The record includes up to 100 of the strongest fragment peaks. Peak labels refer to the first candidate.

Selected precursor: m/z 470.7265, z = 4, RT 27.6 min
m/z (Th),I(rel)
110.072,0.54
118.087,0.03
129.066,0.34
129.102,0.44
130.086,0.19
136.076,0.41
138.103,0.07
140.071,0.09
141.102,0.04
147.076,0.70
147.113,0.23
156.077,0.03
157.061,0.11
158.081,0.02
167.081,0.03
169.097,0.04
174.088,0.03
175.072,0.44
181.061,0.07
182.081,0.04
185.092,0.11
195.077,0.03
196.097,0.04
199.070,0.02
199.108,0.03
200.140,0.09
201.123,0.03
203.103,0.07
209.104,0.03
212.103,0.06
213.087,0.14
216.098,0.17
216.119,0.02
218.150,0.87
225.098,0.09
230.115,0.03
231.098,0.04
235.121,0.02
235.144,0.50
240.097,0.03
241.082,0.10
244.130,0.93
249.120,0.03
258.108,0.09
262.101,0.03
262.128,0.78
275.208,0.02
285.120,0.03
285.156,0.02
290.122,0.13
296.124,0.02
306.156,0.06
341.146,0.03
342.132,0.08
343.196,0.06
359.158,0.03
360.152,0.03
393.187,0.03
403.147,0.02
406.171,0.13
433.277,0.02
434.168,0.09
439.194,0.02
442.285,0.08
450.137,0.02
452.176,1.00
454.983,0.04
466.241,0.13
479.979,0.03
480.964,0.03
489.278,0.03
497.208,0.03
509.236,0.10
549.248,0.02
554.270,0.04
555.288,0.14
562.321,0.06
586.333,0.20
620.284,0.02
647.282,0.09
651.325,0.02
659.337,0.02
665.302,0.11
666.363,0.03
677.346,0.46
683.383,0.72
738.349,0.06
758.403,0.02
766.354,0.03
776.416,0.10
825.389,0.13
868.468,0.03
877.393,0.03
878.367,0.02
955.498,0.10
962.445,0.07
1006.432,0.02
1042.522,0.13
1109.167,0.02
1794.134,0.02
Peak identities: 110.072 is Imm-H | 129.102 is y1-H2O | 130.086 is y1-NH3 | 147.076 is a2 | 147.113 is y1 | 157.061 is b2-H2O | 175.072 is b2 | 200.140 is y2-H2O | 201.123 is y2-NH3 | 218.150 is y2 | 285.120 is b3-H2O | 285.156 is y5-NH3^2 | 306.156 is int PAH | 341.146 is int QET-H2O | 359.158 is int QET | 360.152 is int SSGQ | 393.187 is int PAHS | 466.241 is int PPRD | 489.278 is y4 | 586.333 is y5 | 666.363 is y6-NH3 | 683.383 is y6 | 868.468 is y8 | 955.498 is y9 | 1042.522 is y10
Sequence: SSQETPAHSSGQPPRDAK
Probability: 0.99
Molecular formula: C76H122N26O30
Calculated monoisotopic mass: 1878.8820 Da
Bonds covered: 9 of 17
Protein match: SWI/SNF-related matrix-associated actin-dependent regulator of chromatin subfamily A-like protein 1 (SMARCAL1, Q9NZC9)
Protein positions: 172-189
Organism: Homo sapiens
Residues whose order the peaks leave open: Q3-H8, G11-Q12, R15-D16

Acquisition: Species of origin: Homo sapiens. The sample: strain: HEK293T; material: cells; method: Q Exactive, data-dependent MS/MS. Enzyme used for proteolysis: trypsin. Note that fragmentation was by HCD.